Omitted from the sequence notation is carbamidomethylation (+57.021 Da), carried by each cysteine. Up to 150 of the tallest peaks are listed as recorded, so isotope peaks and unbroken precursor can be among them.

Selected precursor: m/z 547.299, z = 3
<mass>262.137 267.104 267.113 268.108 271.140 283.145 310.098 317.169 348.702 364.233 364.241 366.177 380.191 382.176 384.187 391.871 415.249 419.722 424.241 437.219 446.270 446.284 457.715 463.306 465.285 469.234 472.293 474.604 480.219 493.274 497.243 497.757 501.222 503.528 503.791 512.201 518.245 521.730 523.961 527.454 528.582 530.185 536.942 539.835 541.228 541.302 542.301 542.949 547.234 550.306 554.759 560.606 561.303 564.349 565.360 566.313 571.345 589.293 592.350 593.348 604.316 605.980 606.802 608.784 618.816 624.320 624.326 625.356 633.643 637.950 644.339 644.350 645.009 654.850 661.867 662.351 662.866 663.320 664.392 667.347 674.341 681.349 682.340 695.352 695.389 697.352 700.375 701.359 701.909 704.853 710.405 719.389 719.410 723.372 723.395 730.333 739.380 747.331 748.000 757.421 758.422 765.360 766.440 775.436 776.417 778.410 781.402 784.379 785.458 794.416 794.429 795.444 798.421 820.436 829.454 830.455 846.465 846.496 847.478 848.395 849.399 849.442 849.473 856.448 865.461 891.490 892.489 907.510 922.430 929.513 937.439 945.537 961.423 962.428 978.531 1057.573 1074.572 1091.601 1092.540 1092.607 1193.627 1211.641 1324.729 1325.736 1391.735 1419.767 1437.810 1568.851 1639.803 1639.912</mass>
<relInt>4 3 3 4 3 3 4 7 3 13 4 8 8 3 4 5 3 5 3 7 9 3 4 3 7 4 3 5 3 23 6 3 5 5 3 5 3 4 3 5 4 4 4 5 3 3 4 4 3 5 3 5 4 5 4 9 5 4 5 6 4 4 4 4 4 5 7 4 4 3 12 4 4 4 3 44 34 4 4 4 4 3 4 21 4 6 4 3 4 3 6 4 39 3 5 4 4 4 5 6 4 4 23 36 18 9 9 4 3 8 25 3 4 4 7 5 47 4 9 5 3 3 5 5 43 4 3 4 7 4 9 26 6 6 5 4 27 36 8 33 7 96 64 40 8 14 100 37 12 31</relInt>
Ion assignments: 446.270: y4, 662.351: y6 +DT, 775.436: y7 +L, 846.465: y8 +A, 945.537: y9 +V, 1074.572: y10 +E, 1211.641: y11 +H, 1324.729: y12 +I, 662.866: y12 2+, 1437.810: y13 +L, 719.410: y13 2+, 1568.851: y14 +M, 566.313: b5, 695.352: b6 +E, 794.429: b7 +V, 865.461: b8 +A, 978.531: b9 +L, 644.339: y6-H2O, 757.421: y7-H2O, 829.454: y8-NH3, 1057.573: y10-NH3, 1193.627: y11-H2O, 710.405: y13-H2O 2+, 776.417: b7-H2O, 674.341: b13-H2O 2+, 541.302: p-H2O 3+, 364.233: LIH internal, 366.177: HEV internal, 380.191: IHE internal, 437.219: HEVA internal, 758.422: y7-H2O 13C, 830.455: y8-NH3 13C, 1325.736: y12 13C
Top candidate: AMLIHEVALDTNGKK [99%]
Modifications: none | Monoisotopic mass: 1638.8763 Da | Matched intensity: 55% | Cleavages seen: 10 of 14 | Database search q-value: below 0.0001 | From protein: Aminopeptidase N (D1632_07385, A0A3M7LBM9) | Precursor neutral mass: 1638.875 Da | Order not shown by the fragments: D10-T11, N12-K15

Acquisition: The sample derives from Chryseobacterium nematophagum. Conditions of this sample: material: culture supernatant (secreted proteins); time: overnight culture; extract: TCA precipitation. The proteins were cleaved with trypsin. Instrument used: timsTOF HT.